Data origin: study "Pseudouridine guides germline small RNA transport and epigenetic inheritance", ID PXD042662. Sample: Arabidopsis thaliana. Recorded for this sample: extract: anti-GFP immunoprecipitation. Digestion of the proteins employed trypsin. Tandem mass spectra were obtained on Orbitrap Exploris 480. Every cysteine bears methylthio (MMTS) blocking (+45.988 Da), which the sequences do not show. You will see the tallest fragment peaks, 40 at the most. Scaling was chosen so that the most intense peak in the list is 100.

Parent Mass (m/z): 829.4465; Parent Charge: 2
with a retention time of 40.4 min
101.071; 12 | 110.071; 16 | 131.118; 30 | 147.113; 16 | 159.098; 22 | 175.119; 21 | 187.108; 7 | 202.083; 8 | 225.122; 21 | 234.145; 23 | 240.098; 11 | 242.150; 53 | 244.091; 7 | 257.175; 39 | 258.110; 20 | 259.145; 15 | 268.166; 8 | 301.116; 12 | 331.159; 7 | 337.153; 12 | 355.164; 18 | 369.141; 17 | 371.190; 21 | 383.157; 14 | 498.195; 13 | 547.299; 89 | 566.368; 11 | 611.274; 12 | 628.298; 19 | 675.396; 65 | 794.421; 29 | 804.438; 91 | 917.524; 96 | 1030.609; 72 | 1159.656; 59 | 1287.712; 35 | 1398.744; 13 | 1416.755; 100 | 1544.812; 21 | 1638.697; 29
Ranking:
#1 LQEQELIEKPFQR, near certain, 99%
Modifications: none | Formula: C74H120N20O23 | Error: -3.1 ppm | Matched intensity: 70% | Precursor neutral mass: 1656.878 Da | Stretches of unproven order: P10-Q12
Identified fragments: {"175.12": "y1", "547.30": "y4", "675.40": "y5", "804.44": "y6", "917.52": "y7", "1030.61": "y8", "1159.66": "y9", "1287.71": "y10", "1416.76": "y11", "1544.81": "y12", "242.15": "b2", "371.19": "b3", "628.30": "b5", "1398.74": "y11-H2O", "225.12": "b2-NH3", "611.27": "b5-NH3", "240.10": "int QE-H2O", "258.11": "int QE", "101.07": "Imm-Q"}